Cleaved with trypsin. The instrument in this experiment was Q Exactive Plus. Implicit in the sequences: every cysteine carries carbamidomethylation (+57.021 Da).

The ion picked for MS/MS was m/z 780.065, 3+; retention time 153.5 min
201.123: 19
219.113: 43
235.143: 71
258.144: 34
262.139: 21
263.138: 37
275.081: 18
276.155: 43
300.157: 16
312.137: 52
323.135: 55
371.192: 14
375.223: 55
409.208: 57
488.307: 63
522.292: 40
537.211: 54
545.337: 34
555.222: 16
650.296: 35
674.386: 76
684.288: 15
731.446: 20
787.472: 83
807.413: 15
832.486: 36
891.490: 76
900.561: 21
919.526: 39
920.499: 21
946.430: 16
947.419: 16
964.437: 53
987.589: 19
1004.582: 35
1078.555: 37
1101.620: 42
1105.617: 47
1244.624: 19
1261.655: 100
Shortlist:
- YVKQDENSICNSLLWLVEK [0.99]
Formula: C104H164N26O33S; Calculated monoisotopic mass: 2337.1675 Da; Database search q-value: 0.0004; Precursor neutral mass: 2337.173 Da
Fragment assignments: 201.123 int. SI | 235.143 a2 | 258.144 y2-18 | 263.138 b2 | 275.081 int. CN | 276.155 y2 | 375.223 y3 | 488.307 y4 | 674.386 y5 | 787.472 y6 | 900.561 y7 | 946.430 b8-18 | 947.419 b8-17 | 964.437 b8 | 987.589 y8 | 1101.620 y9 | 1244.624 y10-17 | 1261.655 y10